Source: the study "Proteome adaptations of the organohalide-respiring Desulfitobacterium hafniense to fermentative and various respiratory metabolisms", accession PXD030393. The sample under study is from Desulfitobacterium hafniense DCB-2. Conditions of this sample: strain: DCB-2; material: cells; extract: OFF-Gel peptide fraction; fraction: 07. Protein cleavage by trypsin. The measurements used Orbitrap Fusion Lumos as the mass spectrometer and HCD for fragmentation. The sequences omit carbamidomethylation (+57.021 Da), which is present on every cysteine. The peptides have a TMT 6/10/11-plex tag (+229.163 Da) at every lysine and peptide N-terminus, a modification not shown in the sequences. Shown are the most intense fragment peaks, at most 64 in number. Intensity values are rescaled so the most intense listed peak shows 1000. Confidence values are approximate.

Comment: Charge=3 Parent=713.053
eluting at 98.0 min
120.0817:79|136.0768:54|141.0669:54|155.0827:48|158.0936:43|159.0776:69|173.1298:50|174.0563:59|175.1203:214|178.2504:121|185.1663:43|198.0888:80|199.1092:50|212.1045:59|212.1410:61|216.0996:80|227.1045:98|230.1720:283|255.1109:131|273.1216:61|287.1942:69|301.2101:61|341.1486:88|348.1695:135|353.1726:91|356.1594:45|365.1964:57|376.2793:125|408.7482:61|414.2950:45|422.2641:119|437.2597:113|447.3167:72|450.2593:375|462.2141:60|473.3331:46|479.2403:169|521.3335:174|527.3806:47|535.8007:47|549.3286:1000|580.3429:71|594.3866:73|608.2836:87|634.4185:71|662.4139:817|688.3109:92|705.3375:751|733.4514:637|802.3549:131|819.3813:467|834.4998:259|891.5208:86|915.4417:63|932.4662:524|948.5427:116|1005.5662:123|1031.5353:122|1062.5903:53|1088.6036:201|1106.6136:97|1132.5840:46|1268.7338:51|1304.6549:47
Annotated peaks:
- immonium Y, 136.0768
- TG-H2O internal, 141.0669
- y1-NH3, 158.0936
- TG internal, 159.0776
- y1, 175.1203
- TGG-H2O internal, 198.0888
- PE-CO internal, 199.1092
- NP internal, 212.1045
- TGG internal, 216.0996
- PE internal, 227.1045
- tag ion, 230.1720
- TGGG internal, 273.1216
- b1, 287.1942
- NPE internal, 341.1486
- y2-NH3, 348.1695
- y5++, 353.1726
- y2, 365.1964
- a2, 422.2641
- b2, 450.2593
- y3-NH3, 462.2141
- y3, 479.2403
- a3, 521.3335
- b3, 549.3286
- y4, 608.2836
- a4, 634.4185
- b4, 662.4139
- y5-NH3, 688.3109
- y5, 705.3375
- b5, 733.4514
- y6-NH3, 802.3549
- y6, 819.3813
- b6, 834.4998
- b7, 891.5208
- y7-NH3, 915.4417
- y7, 932.4662
- b8, 948.5427
- b9, 1005.5662
- y8, 1031.5353
- b10-H2O, 1088.6036
- b10, 1106.6136
- y9, 1132.5840
First choice: GYVIATGGGTVLNPENW(kyn)R
How sure: 90%
Mods: oxidation to kynurenine on W17; Molecular formula: C92[13C]4H150N25[15N]O29; Theoretical neutral mass: 2136.1167 Da; Matched intensity: 84%; From protein: Shikimate kinase (aroK, B8FQ91); Residues: 105-122; Observed mass: 2136.137 Da; Residues the ladder does not order: none